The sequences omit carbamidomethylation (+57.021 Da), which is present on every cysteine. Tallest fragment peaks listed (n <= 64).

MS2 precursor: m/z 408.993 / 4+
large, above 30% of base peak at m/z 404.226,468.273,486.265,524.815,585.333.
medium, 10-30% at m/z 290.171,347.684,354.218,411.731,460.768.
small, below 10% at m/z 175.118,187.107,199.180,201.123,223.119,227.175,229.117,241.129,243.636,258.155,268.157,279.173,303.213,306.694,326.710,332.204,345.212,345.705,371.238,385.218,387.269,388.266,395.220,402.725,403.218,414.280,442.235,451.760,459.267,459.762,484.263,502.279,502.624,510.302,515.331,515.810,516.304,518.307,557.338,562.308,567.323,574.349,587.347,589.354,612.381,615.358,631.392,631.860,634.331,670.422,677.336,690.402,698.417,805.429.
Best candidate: TRIDVLLDTFRRK (confidence 99%)
Mods: none; Molecular formula: C72H125N23O20; Calculated monoisotopic mass: 1631.9471 Da; Share of listed intensity explained: 73%; Cleavages seen: 8 of 12; Protein: Activating signal cointegrator 1 complex subunit 1 (ASCC1, Q8N9N2); Protein positions: 146-158; Organism: Homo sapiens
Annotated peaks: y2 +RK = 303.213, y5++ +TFR = 354.218, y6++ +D = 411.731, y7++ +L = 468.273, y8++ +L = 524.815, y9++ +V = 574.349, y10++ +D = 631.860, y11+++ +I = 459.267, b2 +TR = 258.155, b3 +I = 371.238, b4 +D = 486.265, b4++ = 243.636, b5 +V = 585.333, b6 +L = 698.417, y4-NH3 = 589.354, y5-NH3 = 690.402, y5-H2O++ = 345.212, y5-NH3++ = 345.705, y6-NH3 = 805.429, y6-H2O++ = 402.725, y6-NH3++ = 403.218, y7-NH3++ = 459.762, y8-H2O++ = 515.810, y8-NH3++ = 516.304, b2-NH3 = 241.129, b5-H2O = 567.323, a5 = 557.338, a6 = 670.422, internal-LL-CO = 199.180, internal-ID-CO = 201.123, internal-LL = 227.175, internal-ID = 229.117, internal-RID = 385.218

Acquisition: Derived from Homo sapiens. Proteolysis: trypsin. Spectra were acquired by HCD fragmentation.